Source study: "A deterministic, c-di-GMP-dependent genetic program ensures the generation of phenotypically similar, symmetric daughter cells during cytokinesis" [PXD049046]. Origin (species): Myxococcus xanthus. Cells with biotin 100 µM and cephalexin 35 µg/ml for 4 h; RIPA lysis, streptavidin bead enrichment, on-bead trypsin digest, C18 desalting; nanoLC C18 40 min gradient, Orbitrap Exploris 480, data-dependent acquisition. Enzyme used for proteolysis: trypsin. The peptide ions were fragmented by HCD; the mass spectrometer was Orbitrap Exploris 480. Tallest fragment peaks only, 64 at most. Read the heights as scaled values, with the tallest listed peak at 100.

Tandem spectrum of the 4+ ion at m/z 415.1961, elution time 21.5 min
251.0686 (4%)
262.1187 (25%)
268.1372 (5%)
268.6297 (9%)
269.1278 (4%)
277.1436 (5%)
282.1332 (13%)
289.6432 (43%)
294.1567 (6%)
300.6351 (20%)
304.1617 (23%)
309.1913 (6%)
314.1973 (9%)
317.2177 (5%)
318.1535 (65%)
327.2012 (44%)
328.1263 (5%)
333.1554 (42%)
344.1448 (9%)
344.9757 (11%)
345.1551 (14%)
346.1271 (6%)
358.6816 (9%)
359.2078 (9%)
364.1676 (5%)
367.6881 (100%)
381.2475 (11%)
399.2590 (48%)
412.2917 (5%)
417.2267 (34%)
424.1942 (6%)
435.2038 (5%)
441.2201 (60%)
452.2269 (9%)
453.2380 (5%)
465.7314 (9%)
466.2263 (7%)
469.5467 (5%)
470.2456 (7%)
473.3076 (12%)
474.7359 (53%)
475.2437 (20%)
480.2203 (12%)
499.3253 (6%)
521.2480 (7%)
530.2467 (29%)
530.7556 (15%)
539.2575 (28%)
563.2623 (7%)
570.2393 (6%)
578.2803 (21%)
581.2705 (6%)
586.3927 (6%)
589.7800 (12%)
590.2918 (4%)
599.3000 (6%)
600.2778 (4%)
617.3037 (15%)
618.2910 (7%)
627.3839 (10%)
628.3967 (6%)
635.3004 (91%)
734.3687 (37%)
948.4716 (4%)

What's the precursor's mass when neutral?
1656.755 Da, where the mass equals 4 times (m/z − 1.00728).

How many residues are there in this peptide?
14 residues long.

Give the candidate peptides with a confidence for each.
1) AFNFTEDVVGHHER: 90%

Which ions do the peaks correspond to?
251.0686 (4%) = none
262.1187 (25%) = int. FN
268.1372 (5%) = none
268.6297 (9%) = none
269.1278 (4%) = none
277.1436 (5%) = none
282.1332 (13%) = none
289.6432 (43%) = y4++
294.1567 (6%) = int. VGH
300.6351 (20%) = none
304.1617 (23%) = y2+
309.1913 (6%) = none
314.1973 (9%) = none
317.2177 (5%) = none
318.1535 (65%) = y5++
327.2012 (44%) = none
328.1263 (5%) = none
333.1554 (42%) = b3+
344.1448 (9%) = int. EDV
344.9757 (11%) = none
345.1551 (14%) = none
346.1271 (6%) = int. TED
358.6816 (9%) = y6-H2O++
359.2078 (9%) = none
364.1676 (5%) = none
367.6881 (100%) = y6++
381.2475 (11%) = none
399.2590 (48%) = none
412.2917 (5%) = none
417.2267 (34%) = y7++
424.1942 (6%) = y3-NH3+
435.2038 (5%) = none
441.2201 (60%) = y3+
452.2269 (9%) = a4+
453.2380 (5%) = none
465.7314 (9%) = y8-H2O++
466.2263 (7%) = y8-NH3++
469.5467 (5%) = none
470.2456 (7%) = none
473.3076 (12%) = none
474.7359 (53%) = y8++
475.2437 (20%) = none
480.2203 (12%) = b4+
499.3253 (6%) = none
521.2480 (7%) = none
530.2467 (29%) = y9-H2O++
530.7556 (15%) = none
539.2575 (28%) = y9++
563.2623 (7%) = b5-H2O+
570.2393 (6%) = none
578.2803 (21%) = y4+
581.2705 (6%) = b5+
586.3927 (6%) = none
589.7800 (12%) = y10++
590.2918 (4%) = none
599.3000 (6%) = none
600.2778 (4%) = b11-H2O++
617.3037 (15%) = none
618.2910 (7%) = none
627.3839 (10%) = none
628.3967 (6%) = none
635.3004 (91%) = y5+
734.3687 (37%) = y6+
948.4716 (4%) = y8+

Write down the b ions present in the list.
b3, b4 and b5.

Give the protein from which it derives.
Type VI secretion protein (BHS09_23820, A0AAE6G2R0), residues 260 to 273; it is shared, with other genes numbering 1.

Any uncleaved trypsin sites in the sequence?
No, none.